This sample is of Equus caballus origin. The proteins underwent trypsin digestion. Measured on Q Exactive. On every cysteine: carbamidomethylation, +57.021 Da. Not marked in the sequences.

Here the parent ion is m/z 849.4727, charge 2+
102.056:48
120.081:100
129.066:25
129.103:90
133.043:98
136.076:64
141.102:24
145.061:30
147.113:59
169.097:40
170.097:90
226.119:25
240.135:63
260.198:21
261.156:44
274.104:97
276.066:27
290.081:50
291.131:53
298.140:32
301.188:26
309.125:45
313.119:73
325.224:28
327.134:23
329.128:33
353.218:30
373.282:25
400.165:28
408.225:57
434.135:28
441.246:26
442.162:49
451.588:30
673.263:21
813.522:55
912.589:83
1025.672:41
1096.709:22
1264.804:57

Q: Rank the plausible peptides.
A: SGECPAAIVGGINVLLK
Confidence: 99%
Lower-ranked matches: none

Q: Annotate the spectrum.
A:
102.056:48 Imm-E
120.081:100 unknown
129.066:25 unknown
129.103:90 y1-H2O+
133.043:98 Imm-C(cam)
136.076:64 unknown
141.102:24 unknown
145.061:30 b2+
147.113:59 y1+
169.097:40 unknown
170.097:90 unknown
226.119:25 unknown
240.135:63 int. PAA
260.198:21 y2+
261.156:44 unknown
274.104:97 b3+
276.066:27 unknown
290.081:50 unknown
291.131:53 unknown
298.140:32 unknown
301.188:26 unknown
309.125:45 unknown
313.119:73 unknown
325.224:28 unknown
327.134:23 unknown
329.128:33 int. CPA
353.218:30 int. PAAI
373.282:25 y3+
400.165:28 int. CPAA
408.225:57 unknown
434.135:28 b4+
441.246:26 unknown
442.162:49 unknown
451.588:30 unknown
673.263:21 b7+
813.522:55 y8+
912.589:83 y9+
1025.672:41 y10+
1096.709:22 y11+
1264.804:57 y13+

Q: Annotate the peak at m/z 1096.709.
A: The peak at m/z 1096.709 belongs to y11+, i.e. the last 11 residues (AIVGGINVLLK), charge 1+.